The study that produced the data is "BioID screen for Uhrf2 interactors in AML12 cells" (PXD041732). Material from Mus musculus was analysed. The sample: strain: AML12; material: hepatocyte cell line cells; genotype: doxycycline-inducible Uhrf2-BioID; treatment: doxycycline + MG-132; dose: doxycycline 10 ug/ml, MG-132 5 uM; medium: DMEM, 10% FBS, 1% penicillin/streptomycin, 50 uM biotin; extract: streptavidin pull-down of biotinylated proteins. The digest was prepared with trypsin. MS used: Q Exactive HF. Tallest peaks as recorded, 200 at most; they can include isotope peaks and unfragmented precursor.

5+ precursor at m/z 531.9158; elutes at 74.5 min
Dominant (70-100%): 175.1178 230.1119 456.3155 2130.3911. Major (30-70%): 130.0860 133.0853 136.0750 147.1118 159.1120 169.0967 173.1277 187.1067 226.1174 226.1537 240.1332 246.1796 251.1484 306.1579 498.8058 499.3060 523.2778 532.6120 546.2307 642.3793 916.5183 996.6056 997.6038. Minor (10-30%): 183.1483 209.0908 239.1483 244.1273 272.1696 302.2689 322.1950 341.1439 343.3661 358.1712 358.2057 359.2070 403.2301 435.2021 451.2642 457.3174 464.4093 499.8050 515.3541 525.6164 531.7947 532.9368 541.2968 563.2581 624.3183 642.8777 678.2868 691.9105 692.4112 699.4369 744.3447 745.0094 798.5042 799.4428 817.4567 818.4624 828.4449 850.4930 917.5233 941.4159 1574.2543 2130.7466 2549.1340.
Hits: {"TQKPPQKPAPTVVSVTPTVKDPLVK": "fairly high"}
Calculated monoisotopic mass: 2654.5371 Da
Bond coverage: 10 of 24
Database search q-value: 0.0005
Protein match: Integrator complex subunit 12 (Ints12, Q9D168)
Location: 222-246
Measured neutral mass: 2654.543 Da
Order taken from the database: T1-Q2, P4-V12, S14-T16, P17-T18, K20-D21, P22-L23
Annotation: y1 = 147.11, y2 = 246.18, y4 = 456.32, y6 = 699.44, y7 = 798.50, y9 = 996.61, y9^2+ = 498.81, y12^2+ = 642.38, y13^2+ = 691.91, b2 = 230.11, b3 = 358.21, y1-NH3 = 130.09, QKPP internal = 451.26, PTVKD internal = 541.30, y4 isotope = 457.32, y9^2+ isotope = 499.31, y9^2+ 2nd isotope = 499.81, y12^2+ isotope = 642.88, y13^2+ isotope = 692.41, y9 isotope = 997.60